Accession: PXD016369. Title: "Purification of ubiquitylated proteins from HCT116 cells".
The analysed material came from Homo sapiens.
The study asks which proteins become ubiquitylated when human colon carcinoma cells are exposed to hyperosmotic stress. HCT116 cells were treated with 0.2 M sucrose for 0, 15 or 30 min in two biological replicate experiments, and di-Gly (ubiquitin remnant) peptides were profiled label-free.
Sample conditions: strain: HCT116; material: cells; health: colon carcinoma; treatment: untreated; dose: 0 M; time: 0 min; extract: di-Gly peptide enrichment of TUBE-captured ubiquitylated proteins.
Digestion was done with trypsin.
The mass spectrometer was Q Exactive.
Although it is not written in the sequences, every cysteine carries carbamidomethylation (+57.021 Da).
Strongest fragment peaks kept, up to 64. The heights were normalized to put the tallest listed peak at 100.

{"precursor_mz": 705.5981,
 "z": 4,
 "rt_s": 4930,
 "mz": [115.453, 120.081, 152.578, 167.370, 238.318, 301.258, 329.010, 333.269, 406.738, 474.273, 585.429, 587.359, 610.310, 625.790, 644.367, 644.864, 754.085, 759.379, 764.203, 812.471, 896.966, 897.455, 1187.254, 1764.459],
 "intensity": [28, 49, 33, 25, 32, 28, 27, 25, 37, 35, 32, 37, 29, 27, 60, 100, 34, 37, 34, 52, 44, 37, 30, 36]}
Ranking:
1) QLEALENDNFQDDPHAGLPQLGK[GG]R (prob. 0.60)
Neutral mass: 2818.363 Da
Assigned peaks:
120.081	Imm-F
406.738	y6++
474.273	y3
587.359	y4
644.367	y11++
759.379	y13++
812.471	y6
896.966	y15++